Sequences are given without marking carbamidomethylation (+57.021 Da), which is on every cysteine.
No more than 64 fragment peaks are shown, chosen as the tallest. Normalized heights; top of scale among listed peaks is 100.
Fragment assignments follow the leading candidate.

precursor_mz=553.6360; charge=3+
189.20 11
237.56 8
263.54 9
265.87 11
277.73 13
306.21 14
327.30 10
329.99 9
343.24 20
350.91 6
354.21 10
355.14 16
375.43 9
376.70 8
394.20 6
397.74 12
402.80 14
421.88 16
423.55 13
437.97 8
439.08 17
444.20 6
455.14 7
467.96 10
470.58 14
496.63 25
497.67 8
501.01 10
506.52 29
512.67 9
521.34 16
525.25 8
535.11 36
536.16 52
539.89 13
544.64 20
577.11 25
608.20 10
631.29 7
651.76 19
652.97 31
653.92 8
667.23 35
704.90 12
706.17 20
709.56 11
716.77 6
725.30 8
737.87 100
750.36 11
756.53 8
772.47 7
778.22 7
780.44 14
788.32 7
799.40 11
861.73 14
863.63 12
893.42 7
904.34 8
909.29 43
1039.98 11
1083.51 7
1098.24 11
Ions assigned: y3^2 189.20 | y6 750.36 | y8^2 496.63 | y11^2 652.97 | y12^2 709.56 | y13^2 737.87 | b4 355.14 | b6^2 277.73 | b7 667.23 | b8 780.44 | b9 909.29 | b10^2 512.67 | b11^2 577.11 | b13^2 706.17 | b14^2 756.53 | b6-18 536.16
Sequences that fit:
#1 LAGLKALLEDEEKTE (confidence 0.99)
Mods: none
Formula: C72H123N17O27
Monoisotopic mass: 1657.8774 Da
Mass error: +5.3 ppm
Cleavages seen: 12 of 14
Source protein: Nucleic acid-binding protein (C8U37_101108, A0A2T5IR17)
Protein positions: 190-204
Observed mass: 1657.886 Da
Order not shown by the fragments: L1-A2, K5-A6

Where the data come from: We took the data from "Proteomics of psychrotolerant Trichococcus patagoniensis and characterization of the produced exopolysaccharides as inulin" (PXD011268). Sample organism: Trichococcus patagoniensis. Experimental condition: strain: DSM 18806T; material: cells; treatment: growth at 0 °C; extract: French press lysate, in-gel tryptic digest; fraction: gel slice c. Protease: trypsin. Measured on LTQ Orbitrap (CID). Fragment tolerance: 0.5 m/z.